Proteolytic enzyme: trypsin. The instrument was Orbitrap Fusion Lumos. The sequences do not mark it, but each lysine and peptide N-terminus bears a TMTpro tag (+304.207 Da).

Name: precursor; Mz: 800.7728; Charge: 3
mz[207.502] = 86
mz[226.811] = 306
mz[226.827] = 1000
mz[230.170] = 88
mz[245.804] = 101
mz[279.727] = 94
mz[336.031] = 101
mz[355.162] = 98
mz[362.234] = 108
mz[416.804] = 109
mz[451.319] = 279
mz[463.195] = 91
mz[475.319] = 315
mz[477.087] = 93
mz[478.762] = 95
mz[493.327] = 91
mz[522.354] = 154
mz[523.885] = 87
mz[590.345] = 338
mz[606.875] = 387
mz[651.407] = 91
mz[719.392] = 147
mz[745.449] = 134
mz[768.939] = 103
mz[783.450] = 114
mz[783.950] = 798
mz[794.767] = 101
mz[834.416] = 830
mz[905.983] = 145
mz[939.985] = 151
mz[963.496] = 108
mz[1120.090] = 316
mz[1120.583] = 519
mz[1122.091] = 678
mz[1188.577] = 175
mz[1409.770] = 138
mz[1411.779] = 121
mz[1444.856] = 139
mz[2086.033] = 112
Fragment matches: 451.319 -> y1 +K | 522.354 -> y2 +A | 651.407 -> y3 +E | 606.875 -> y5^2 +EK | 783.950 -> y9^2 | 905.983 -> y11^2 +ED | 963.496 -> y12^2 +N[Deamidated] | 362.234 -> b1 +G | 475.319 -> b2 +L | 590.345 -> b3 +N[Deamidated] | 719.392 -> b4 +E | 834.416 -> b5 +D | 1188.577 -> b9 | 939.985 -> b12^2 +EKE | 794.767 -> precursor-H2O^3 | 355.162 -> internal DPAA
Hits:
* GLN[Deamidated]EDPAADEKEAK | 0.99
Modifications: deamidation on N3
Theoretical neutral mass: 2399.3002 Da
Mass error: -1.5 ppm
Matched intensity: 47%
Cleavages seen: 9 of 13
Organism: Bdellovibrio bacteriovorus